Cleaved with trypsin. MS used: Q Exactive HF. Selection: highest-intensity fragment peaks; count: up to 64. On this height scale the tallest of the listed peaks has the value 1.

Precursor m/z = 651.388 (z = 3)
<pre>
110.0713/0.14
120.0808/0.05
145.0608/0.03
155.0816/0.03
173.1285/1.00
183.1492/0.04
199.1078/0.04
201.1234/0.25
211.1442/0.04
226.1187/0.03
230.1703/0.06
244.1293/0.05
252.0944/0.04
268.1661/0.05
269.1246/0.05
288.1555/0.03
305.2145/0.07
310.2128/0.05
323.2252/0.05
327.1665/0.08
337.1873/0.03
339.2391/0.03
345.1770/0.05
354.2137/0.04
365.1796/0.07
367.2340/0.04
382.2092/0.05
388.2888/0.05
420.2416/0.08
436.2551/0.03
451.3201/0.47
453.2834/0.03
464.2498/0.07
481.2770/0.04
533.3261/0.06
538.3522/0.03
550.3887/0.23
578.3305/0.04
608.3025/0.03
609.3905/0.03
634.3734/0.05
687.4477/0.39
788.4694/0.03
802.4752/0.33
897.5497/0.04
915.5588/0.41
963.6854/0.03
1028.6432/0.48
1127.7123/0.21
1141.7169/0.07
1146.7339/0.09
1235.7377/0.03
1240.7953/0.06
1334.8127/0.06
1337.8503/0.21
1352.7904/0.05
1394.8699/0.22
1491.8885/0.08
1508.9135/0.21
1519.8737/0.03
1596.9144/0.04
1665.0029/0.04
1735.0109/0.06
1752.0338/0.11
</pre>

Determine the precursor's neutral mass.
Neutral mass: 1951.142 Da; formula: (m/z − 1.00728) × 3.

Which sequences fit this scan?
* TVSGVNGPLVILDHVK[+304.2071]	0.99

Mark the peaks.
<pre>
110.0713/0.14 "Imm-H"
120.0808/0.05 "?"
145.0608/0.03 "int. SG"
155.0816/0.03 "int. GP"
173.1285/1.00 "a2"
183.1492/0.04 "int. PL-CO"
199.1078/0.04 "?"
201.1234/0.25 "b2"
211.1442/0.04 "int. PL"
226.1187/0.03 "int. VSG-H2O"
230.1703/0.06 "?"
244.1293/0.05 "int. VSG"
252.0944/0.04 "?"
268.1661/0.05 "int. GPL"
269.1246/0.05 "int. NGP"
288.1555/0.03 "b3"
305.2145/0.07 "tag ion"
310.2128/0.05 "int. PLV"
323.2252/0.05 "?"
327.1665/0.08 "b4-H2O"
337.1873/0.03 "?"
339.2391/0.03 "?"
345.1770/0.05 "b4"
354.2137/0.04 "?"
365.1796/0.07 "?"
367.2340/0.04 "int. GPLV"
382.2092/0.05 "int. NGPL"
388.2888/0.05 "?"
420.2416/0.08 "?"
436.2551/0.03 "?"
451.3201/0.47 "y1"
453.2834/0.03 "?"
464.2498/0.07 "?"
481.2770/0.04 "?"
533.3261/0.06 "?"
538.3522/0.03 "?"
550.3887/0.23 "y2"
578.3305/0.04 "?"
608.3025/0.03 "?"
609.3905/0.03 "?"
634.3734/0.05 "?"
687.4477/0.39 "y3"
788.4694/0.03 "?"
802.4752/0.33 "y4"
897.5497/0.04 "y5-H2O"
915.5588/0.41 "y5"
963.6854/0.03 "?"
1028.6432/0.48 "y6"
1127.7123/0.21 "y7"
1141.7169/0.07 "?"
1146.7339/0.09 "?"
1235.7377/0.03 "?"
1240.7953/0.06 "y8"
1334.8127/0.06 "?"
1337.8503/0.21 "y9"
1352.7904/0.05 "?"
1394.8699/0.22 "y10"
1491.8885/0.08 "y11-NH3"
1508.9135/0.21 "y11"
1519.8737/0.03 "?"
1596.9144/0.04 "?"
1665.0029/0.04 "y13"
1735.0109/0.06 "y14-NH3"
1752.0338/0.11 "y14"
</pre>